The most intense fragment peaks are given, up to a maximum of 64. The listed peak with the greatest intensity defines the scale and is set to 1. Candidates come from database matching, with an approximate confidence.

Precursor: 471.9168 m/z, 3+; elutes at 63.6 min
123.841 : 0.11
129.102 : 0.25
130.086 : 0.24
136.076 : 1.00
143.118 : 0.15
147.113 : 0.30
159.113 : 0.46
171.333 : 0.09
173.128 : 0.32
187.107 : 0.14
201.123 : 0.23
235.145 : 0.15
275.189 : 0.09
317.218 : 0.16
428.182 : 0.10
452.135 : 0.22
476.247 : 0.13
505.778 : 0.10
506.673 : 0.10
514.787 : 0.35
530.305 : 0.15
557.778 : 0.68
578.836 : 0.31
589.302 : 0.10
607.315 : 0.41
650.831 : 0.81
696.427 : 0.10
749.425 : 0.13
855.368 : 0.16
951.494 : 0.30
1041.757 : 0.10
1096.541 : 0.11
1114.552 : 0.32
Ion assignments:
y1-H2O: 129.10
y1-NH3: 130.09
Imm-Y: 136.08
y1: 147.11
y3^2+: 159.11
a2: 173.13
internal SV: 187.11
b2: 201.12
y3: 317.22
y8^2+: 476.25
y9^2+: 557.78
y10^2+: 607.32
y11^2+: 650.83
y6: 749.43
y8: 951.49
y9-H2O: 1096.54
y9: 1114.55
Hits: {"LSVYSDRFEGLK": 0.99}
Source protein: non-specific serine/threonine protein kinase (LOC113504773, A0A7E5WQI7)
Position in protein: 350-361
Organism: Trichoplusia ni
Precursor neutral mass: 1412.729 Da
Order not fixed by the main ion series: S5-D6, R7-E9, G10-L11

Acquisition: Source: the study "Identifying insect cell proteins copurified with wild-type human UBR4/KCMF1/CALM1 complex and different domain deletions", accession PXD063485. The sample material stems from Trichoplusia ni. The sample: strain: High Five cells; material: purified recombinant human UBR4/KCMF1/CALM1 complex with copurified insect proteins; extract: HisTrap affinity and size-exclusion purification. The enzyme used for digestion was trypsin. Spectra were recorded on Orbitrap Exploris 480 using HCD fragmentation.